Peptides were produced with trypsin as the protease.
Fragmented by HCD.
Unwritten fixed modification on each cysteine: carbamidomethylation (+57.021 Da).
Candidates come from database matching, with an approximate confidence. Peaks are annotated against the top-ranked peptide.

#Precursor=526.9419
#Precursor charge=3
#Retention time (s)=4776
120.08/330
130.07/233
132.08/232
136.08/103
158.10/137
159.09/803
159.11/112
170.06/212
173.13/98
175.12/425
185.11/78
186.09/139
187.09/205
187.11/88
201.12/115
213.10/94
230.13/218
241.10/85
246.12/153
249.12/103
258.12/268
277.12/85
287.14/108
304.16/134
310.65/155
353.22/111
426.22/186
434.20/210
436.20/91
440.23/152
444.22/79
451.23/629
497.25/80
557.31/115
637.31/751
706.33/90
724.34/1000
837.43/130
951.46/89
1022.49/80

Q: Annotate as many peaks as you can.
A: 120.08 imm(F) | 158.10 y1-NH3 | 159.09 imm(W) | 159.11 internal SV-CO | 173.13 internal LS-CO | 175.12 y1 | 186.09 internal AN | 187.11 internal SV | 201.12 internal LS | 230.13 a2 | 249.12 internal FE-CO | 258.12 b2 | 277.12 internal FE | 287.14 y2-NH3 | 304.16 y2 | 310.65 y4-NH3^2+ | 434.20 y3-NH3 | 440.23 b4-H2O | 451.23 y3 | 557.31 b5 | 637.31 y4 | 706.33 y5-H2O | 724.34 y5 | 837.43 y6 | 951.46 y7

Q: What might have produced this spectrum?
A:
1) WALSVANLSWFER (prob. 99%)